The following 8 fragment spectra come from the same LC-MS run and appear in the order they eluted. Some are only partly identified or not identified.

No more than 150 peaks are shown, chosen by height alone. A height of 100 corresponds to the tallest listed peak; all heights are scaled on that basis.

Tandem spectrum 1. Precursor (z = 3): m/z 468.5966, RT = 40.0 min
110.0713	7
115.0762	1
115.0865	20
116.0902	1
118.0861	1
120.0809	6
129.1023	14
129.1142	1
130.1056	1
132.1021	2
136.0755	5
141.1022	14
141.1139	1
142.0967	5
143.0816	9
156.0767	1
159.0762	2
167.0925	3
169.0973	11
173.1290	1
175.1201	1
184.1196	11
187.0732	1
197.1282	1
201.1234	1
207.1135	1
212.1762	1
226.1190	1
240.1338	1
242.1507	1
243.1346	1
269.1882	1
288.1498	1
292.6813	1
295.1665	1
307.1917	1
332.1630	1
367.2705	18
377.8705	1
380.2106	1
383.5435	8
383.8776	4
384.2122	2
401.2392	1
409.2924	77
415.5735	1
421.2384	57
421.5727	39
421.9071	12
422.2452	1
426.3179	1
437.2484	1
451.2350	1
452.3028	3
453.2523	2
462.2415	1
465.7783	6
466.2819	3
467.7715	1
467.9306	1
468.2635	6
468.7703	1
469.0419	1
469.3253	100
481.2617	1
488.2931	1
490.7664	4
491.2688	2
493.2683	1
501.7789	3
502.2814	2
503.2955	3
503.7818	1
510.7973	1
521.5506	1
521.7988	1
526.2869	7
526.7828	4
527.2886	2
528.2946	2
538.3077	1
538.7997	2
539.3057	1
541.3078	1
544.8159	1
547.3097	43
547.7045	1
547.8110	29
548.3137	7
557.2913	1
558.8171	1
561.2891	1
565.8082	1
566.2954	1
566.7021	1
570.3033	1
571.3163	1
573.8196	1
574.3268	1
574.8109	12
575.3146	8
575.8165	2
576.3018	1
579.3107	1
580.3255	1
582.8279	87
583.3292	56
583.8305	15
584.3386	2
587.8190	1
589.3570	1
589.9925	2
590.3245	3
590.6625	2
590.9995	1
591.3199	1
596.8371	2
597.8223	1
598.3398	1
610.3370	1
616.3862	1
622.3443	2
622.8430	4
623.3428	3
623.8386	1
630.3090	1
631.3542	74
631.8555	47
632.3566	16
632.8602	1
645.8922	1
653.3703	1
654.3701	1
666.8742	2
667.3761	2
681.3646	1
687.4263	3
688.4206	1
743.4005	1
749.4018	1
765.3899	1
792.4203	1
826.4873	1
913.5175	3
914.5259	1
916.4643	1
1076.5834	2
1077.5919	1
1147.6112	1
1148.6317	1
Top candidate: AAPAYSRALSRQL
Probability correct: 0.99
Fragment matches: y(1) = 132.1021, y(4) = 503.2955, y(8)²⁺ = 465.7783, y(9)²⁺ = 547.3097, y(10)²⁺ = 582.8279, y(11)²⁺ = 631.3542, y(11)³⁺ = 421.2384, y(12)²⁺ = 666.8742, b(2) = 143.0816, b(3) = 240.1338, y(2)-H2O = 242.1507, y(2)-NH3 = 243.1346, y(7)-NH3 = 826.4873, y(8)-NH3 = 913.5175, y(9)-NH3 = 1076.5834, y(9)-H2O²⁺ = 538.3077, y(9)-NH3²⁺ = 538.7997, y(10)-H2O²⁺ = 573.8196, y(11)-H2O²⁺ = 622.3443, y(11)-NH3²⁺ = 622.8430, a(2) = 115.0865, int AP-CO = 141.1022, int AP = 169.0973, int LS-CO = 173.1290, int LS = 201.1234, int PAY = 332.1630, imm. R = 129.1142, imm. Y = 136.0755, a(2)+i = 116.0902, y(11)³⁺+i = 421.5727, y(11)³⁺+2i = 421.9071, y(11)³⁺+3i = 422.2452, y(8)²⁺+i = 466.2819, y(9)-NH3²⁺+i = 539.3057, y(9)²⁺+i = 547.8110, y(9)²⁺+2i = 548.3137, y(10)²⁺+i = 583.3292, y(10)²⁺+2i = 583.8305, y(11)-NH3²⁺+i = 623.3428, y(11)-NH3²⁺+2i = 623.8386, y(11)²⁺+i = 631.8555, y(11)²⁺+2i = 632.3566, y(11)²⁺+3i = 632.8602, y(12)²⁺+i = 667.3761, y(8)-NH3+i = 914.5259, y(9)-NH3+i = 1077.5919

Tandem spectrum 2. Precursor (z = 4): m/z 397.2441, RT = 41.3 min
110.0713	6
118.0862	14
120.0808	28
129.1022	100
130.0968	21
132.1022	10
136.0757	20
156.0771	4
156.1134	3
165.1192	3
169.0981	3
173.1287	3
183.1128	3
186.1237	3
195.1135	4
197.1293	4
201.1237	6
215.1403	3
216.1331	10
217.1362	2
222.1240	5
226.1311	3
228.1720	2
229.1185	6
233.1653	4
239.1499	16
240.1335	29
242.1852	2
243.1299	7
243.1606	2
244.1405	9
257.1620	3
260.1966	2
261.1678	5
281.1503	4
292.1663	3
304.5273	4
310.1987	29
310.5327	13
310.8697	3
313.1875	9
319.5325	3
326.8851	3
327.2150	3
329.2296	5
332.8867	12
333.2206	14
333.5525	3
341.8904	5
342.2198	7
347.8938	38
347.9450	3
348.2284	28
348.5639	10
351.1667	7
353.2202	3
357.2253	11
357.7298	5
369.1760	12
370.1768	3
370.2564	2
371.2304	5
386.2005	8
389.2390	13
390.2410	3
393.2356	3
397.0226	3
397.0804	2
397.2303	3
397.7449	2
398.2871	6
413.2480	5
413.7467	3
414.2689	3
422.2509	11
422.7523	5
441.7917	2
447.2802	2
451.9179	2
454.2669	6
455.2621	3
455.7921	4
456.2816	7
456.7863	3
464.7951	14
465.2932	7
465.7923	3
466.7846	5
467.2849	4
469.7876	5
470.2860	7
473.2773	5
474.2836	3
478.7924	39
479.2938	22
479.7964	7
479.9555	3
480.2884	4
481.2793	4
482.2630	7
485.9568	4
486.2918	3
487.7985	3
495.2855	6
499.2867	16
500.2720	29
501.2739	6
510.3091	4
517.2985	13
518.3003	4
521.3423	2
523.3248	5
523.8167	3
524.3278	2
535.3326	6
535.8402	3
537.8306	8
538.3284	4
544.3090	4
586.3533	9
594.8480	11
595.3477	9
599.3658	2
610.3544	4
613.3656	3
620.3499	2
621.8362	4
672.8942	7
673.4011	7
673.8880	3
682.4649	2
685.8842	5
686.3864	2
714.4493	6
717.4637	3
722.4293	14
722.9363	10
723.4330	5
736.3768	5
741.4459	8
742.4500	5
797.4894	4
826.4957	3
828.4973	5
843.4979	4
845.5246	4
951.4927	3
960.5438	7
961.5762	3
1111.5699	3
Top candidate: SKKELKELIQKEL
Probability correct: 0.98
Fragment matches: y(1) = 132.1022, y(3) = 389.2390, y(4) = 517.2985, b(2) = 216.1331, b(4) = 473.2773, b(5) = 586.3533, b(6) = 714.4493, b(7) = 843.4979, b(7)²⁺ = 422.2509, b(8)²⁺ = 478.7924, b(8)³⁺ = 319.5325, b(9)²⁺ = 535.3326, b(9)³⁺ = 357.2253, b(10)²⁺ = 599.3658, y(2)-H2O = 243.1299, y(3)-H2O = 371.2304, y(4)-H2O = 499.2867, y(4)-NH3 = 500.2720, y(12)-NH3²⁺ = 741.4459, b(4)-H2O = 455.2621, b(7)-H2O²⁺ = 413.2480, b(8)-H2O²⁺ = 469.7876, b(8)-NH3²⁺ = 470.2860, int QKE = 386.2005, b(2)+i = 217.1362, y(3)+i = 390.2410, b(7)-H2O²⁺+i = 413.7467, b(7)²⁺+i = 422.7523, b(4)+i = 474.2836, b(8)²⁺+i = 479.2938, b(8)²⁺+2i = 479.7964, y(4)-NH3+i = 501.2739, y(4)+i = 518.3003

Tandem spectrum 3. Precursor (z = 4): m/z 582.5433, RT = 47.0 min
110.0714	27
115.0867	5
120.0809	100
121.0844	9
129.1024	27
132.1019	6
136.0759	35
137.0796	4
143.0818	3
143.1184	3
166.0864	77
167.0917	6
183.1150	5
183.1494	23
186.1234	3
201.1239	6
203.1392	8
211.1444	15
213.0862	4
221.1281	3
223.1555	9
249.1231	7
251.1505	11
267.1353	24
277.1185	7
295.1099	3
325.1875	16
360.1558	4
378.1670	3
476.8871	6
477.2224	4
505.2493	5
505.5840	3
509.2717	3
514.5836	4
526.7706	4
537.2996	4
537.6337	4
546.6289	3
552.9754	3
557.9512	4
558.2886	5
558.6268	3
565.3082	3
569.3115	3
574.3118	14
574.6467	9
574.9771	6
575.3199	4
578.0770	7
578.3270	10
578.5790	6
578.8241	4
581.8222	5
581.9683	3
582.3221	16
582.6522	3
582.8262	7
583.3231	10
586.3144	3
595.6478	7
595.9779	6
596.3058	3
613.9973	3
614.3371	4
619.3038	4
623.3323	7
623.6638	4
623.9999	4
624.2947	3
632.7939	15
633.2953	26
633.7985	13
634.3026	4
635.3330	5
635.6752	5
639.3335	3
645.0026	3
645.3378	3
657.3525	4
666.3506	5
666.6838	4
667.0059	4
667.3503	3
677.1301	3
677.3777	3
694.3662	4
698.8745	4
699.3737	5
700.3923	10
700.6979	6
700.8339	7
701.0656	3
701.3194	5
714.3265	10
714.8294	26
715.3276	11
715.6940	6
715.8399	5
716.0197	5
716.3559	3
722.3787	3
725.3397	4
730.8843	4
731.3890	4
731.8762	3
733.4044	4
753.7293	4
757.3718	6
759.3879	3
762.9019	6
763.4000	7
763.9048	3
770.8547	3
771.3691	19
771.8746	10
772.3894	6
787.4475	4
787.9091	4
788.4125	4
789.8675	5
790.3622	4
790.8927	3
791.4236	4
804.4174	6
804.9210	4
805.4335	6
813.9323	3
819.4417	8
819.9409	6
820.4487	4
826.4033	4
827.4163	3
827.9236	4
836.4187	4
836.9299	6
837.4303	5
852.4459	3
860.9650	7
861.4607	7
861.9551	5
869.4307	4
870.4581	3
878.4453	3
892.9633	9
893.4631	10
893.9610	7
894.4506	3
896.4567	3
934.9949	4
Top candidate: unknown

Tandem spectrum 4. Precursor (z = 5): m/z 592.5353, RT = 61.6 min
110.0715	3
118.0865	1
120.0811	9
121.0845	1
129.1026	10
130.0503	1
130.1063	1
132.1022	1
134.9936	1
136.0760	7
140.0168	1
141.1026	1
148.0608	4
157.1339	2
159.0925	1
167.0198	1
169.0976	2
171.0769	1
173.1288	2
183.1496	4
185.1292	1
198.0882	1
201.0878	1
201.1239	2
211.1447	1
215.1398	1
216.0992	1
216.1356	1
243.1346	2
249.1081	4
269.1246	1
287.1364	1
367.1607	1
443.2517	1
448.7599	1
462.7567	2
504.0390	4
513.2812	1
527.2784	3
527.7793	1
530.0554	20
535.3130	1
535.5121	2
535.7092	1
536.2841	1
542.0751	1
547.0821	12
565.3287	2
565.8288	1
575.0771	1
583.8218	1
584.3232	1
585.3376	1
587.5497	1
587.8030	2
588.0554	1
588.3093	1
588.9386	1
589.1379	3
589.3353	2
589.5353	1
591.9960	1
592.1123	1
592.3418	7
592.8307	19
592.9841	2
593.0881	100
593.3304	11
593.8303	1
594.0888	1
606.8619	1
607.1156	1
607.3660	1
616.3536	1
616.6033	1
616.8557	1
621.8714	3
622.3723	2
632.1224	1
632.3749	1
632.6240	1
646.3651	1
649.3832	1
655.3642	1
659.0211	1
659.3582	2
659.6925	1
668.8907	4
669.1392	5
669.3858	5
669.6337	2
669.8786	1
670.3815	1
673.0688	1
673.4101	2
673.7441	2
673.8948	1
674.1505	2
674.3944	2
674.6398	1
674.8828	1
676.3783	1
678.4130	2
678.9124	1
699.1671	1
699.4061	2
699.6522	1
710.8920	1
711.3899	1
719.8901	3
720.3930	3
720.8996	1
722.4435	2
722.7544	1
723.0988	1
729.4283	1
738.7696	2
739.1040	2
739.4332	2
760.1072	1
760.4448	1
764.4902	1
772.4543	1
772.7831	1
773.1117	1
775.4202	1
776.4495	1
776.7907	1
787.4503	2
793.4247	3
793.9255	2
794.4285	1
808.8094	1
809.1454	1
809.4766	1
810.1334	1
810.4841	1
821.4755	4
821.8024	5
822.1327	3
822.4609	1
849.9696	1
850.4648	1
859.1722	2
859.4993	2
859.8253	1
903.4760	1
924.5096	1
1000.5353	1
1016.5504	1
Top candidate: no peptide assigned

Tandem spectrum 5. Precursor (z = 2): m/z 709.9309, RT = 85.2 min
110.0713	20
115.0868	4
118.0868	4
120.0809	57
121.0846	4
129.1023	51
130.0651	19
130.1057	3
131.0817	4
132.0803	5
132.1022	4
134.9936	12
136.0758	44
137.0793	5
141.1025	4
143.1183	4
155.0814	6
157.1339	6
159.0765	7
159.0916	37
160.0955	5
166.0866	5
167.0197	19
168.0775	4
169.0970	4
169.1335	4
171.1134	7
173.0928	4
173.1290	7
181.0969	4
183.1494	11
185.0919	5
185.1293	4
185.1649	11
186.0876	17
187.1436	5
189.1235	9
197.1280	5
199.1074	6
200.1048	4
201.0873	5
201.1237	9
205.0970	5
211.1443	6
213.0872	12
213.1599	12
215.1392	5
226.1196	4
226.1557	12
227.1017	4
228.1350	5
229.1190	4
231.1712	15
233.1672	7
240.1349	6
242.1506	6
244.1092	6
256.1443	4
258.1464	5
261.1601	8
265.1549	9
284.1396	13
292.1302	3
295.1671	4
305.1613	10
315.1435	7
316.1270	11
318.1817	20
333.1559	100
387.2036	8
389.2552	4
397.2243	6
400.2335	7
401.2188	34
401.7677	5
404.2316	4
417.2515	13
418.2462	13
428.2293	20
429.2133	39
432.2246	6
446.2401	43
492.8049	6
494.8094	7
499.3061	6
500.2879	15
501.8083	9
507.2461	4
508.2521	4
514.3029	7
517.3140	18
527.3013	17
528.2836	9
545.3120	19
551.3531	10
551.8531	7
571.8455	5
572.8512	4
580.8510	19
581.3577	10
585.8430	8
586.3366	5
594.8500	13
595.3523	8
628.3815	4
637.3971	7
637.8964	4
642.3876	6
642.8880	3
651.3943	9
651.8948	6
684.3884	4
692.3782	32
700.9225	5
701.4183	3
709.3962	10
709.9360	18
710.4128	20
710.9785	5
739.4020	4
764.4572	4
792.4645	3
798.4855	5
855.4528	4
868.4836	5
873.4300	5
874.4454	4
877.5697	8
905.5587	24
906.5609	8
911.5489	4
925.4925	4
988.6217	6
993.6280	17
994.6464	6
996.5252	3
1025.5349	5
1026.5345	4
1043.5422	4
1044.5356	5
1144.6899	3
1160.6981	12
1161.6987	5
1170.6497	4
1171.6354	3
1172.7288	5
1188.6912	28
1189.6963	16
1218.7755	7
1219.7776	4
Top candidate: (ac)-GTPKPRILPWLV
Probability correct: 0.80
Fragment matches: y(1) = 118.0868, y(2) = 231.1712, y(3) = 417.2515, y(4) = 514.3029, y(8) = 993.6280, y(10) = 1218.7755, b(2) = 201.0873, b(8) = 905.5587, b(9)²⁺ = 501.8083, b(10) = 1188.6912, b(10)²⁺ = 594.8500, b(11)²⁺ = 651.3943, y(2)-H2O = 213.1599, b(9)-H2O²⁺ = 492.8049, b(10)-H2O²⁺ = 585.8430, b(10)-NH3²⁺ = 586.3366, b(11)-H2O²⁺ = 642.3876, a(2) = 173.0928, a(8) = 877.5697, a(10) = 1160.6981, parent-H2O²⁺ = 700.9225, parent²⁺ = 709.9360, imm. W = 159.0916, imm. W+i = 160.0955, b(10)²⁺+i = 595.3523, b(11)-H2O²⁺+i = 642.8880, b(11)²⁺+i = 651.8948, parent-H2O²⁺+i = 701.4183, b(8)+i = 906.5609, a(10)+i = 1161.6987, b(10)+i = 1189.6963, y(10)+i = 1219.7776

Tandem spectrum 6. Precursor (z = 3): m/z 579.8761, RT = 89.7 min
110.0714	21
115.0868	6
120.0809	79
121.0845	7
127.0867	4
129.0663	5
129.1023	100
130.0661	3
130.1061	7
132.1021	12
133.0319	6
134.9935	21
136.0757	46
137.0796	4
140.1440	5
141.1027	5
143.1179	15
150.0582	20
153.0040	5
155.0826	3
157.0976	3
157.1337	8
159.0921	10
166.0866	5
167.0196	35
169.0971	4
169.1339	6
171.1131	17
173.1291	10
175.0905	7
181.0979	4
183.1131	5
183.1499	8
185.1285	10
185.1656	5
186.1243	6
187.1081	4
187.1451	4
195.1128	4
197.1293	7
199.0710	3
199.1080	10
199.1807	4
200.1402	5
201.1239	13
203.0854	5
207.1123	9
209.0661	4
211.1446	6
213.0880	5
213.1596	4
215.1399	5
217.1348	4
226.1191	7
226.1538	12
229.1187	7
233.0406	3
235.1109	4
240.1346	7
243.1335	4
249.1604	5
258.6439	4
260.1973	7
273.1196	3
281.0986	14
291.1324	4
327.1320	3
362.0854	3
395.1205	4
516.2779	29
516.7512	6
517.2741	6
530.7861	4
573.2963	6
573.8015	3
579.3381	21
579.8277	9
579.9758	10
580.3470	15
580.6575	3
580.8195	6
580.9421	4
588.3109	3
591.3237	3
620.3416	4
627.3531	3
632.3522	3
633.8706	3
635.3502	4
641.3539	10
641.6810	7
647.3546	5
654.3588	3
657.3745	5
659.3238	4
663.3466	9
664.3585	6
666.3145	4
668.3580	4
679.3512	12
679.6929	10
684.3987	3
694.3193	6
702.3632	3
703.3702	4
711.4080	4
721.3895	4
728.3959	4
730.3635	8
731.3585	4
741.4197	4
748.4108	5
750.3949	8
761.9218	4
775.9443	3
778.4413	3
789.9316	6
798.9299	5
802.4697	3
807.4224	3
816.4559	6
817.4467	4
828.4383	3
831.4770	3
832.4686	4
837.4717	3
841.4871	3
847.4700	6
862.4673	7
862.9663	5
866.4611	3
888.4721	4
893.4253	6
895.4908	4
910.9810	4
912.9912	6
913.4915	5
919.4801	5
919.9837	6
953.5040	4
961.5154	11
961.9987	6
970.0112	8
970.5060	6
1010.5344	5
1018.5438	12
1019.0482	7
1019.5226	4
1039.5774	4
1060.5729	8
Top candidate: no confident match

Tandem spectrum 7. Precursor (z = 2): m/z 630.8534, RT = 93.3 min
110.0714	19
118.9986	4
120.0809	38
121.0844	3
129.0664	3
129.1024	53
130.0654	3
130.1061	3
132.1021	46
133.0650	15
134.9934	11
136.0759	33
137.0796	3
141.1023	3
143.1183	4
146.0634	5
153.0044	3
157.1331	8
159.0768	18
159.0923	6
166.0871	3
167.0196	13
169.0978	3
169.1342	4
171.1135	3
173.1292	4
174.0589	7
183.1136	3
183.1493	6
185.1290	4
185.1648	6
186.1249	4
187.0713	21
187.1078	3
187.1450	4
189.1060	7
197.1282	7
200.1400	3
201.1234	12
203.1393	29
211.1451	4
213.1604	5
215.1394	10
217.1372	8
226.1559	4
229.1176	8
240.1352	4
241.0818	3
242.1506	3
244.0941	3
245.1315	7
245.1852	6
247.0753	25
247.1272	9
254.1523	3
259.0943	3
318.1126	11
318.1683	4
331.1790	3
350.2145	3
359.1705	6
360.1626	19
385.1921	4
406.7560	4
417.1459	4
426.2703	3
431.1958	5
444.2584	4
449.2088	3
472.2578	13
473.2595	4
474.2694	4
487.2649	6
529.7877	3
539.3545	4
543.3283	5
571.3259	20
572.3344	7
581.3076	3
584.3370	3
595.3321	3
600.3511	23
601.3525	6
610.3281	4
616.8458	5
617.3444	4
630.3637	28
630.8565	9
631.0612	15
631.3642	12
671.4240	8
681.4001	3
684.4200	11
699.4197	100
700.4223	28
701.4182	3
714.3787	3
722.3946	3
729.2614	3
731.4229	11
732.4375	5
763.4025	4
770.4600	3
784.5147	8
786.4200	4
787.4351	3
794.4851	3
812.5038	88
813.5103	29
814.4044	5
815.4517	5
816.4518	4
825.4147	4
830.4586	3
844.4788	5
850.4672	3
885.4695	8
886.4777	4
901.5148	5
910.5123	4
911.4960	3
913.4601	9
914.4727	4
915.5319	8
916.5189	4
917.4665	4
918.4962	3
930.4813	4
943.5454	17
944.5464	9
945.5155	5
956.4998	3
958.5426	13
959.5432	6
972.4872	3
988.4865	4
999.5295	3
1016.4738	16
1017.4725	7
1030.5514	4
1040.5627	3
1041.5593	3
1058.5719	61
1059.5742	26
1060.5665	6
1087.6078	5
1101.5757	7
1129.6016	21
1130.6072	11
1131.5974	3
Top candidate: KPGGFLVIMDAL
Probability correct: 0.98
Fragment matches: y(1) = 132.1021, y(2) = 203.1393, y(3) = 318.1683, y(4) = 449.2088, b(2) = 226.1559, b(5) = 487.2649, b(6) = 600.3511, b(7) = 699.4197, b(7)²⁺ = 350.2145, b(8) = 812.5038, b(8)²⁺ = 406.7560, b(9) = 943.5454, b(10) = 1058.5719, b(10)²⁺ = 529.7877, b(11) = 1129.6016, y(2)-H2O = 185.1290, y(4)-H2O = 431.1958, b(10)-H2O = 1040.5627, a(7) = 671.4240, parent²⁺ = 630.8565, int MDA = 318.1126, int PGGF = 359.1705, int PGGFL = 472.2578, int PGGFLV = 571.3259, imm. F = 120.0809, imm. F+i = 121.0844, int PGGFL+i = 473.2595, int PGGFLV+i = 572.3344, b(6)+i = 601.3525, parent²⁺+i = 631.3642, b(7)+i = 700.4223, b(8)+i = 813.5103, b(9)+i = 944.5464, b(10)-H2O+i = 1041.5593, b(10)+i = 1059.5742, b(11)+i = 1130.6072

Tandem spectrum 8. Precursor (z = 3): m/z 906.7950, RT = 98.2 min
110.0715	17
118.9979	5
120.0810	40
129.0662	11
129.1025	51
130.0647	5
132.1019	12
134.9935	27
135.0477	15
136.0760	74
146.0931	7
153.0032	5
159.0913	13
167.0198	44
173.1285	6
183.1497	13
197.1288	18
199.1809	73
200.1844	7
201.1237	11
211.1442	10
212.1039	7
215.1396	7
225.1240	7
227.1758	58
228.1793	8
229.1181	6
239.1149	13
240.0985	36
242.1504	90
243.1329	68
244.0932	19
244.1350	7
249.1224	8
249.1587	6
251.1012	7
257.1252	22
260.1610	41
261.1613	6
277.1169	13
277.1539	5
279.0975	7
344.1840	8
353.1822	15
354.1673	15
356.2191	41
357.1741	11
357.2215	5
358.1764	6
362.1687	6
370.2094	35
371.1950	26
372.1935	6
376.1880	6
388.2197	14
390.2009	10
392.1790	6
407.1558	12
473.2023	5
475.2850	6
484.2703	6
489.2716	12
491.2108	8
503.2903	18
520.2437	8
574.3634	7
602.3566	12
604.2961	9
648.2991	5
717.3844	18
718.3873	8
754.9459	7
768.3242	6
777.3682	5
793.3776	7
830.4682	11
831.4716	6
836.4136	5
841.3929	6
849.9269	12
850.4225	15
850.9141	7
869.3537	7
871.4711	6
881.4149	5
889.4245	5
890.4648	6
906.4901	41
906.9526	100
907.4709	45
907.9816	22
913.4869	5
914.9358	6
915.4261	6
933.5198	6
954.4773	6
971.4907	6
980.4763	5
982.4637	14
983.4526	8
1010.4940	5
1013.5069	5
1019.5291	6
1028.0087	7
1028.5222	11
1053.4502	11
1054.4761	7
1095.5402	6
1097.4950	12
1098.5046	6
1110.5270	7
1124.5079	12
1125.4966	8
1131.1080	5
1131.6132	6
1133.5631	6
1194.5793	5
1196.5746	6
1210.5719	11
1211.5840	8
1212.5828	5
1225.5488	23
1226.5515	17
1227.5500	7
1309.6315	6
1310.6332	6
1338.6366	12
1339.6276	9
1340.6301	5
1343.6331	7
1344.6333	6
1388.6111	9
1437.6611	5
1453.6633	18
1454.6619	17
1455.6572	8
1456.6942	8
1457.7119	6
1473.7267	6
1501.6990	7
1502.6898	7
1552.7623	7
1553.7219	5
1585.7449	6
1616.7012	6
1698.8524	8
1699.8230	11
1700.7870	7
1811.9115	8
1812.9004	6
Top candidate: LLEFVDITATNHTNEIQDYLQQL
Probability correct: 0.99
Fragment matches: y(1) = 132.1019, y(2) = 260.1610, y(3) = 388.2197, b(2) = 227.1758, b(3) = 356.2191, b(4) = 503.2903, b(5) = 602.3566, b(6) = 717.3844, b(7) = 830.4682, b(15) = 1698.8524, b(15)²⁺ = 849.9269, b(16) = 1811.9115, b(18)²⁺ = 1028.0087, y(2)-H2O = 242.1504, y(2)-NH3 = 243.1329, y(3)-H2O = 370.2094, y(3)-NH3 = 371.1950, b(14)-NH3 = 1552.7623, a(2) = 199.1809, a(5) = 574.3634, int EFV-H2O = 358.1764, int LEF-H2O = 372.1935, int EFV = 376.1880, int LEF = 390.2009, int QDY = 407.1558, int LEFV = 489.2716, int IQDY = 520.2437, imm. H = 110.0715, imm. F = 120.0810, imm. Y = 136.0760, a(2)+i = 200.1844, b(2)+i = 228.1793, y(2)-NH3+i = 244.1350, y(2)+i = 261.1613, b(3)+i = 357.2215, b(6)+i = 718.3873, b(7)+i = 831.4716, b(15)²⁺+i = 850.4225, b(16)+i = 1812.9004

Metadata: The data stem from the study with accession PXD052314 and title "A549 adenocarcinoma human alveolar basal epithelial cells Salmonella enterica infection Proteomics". Species in the dataset: Escherichia coli and Homo sapiens. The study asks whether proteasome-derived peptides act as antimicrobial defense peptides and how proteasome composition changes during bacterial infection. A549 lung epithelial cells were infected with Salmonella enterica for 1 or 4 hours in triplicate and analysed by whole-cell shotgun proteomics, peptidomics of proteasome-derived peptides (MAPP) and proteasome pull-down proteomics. Experimental condition: strain: A549; material: cells. The peptides went into the measurement without being digested by a protease. Data were collected with HCD fragmentation on Orbitrap Exploris 480.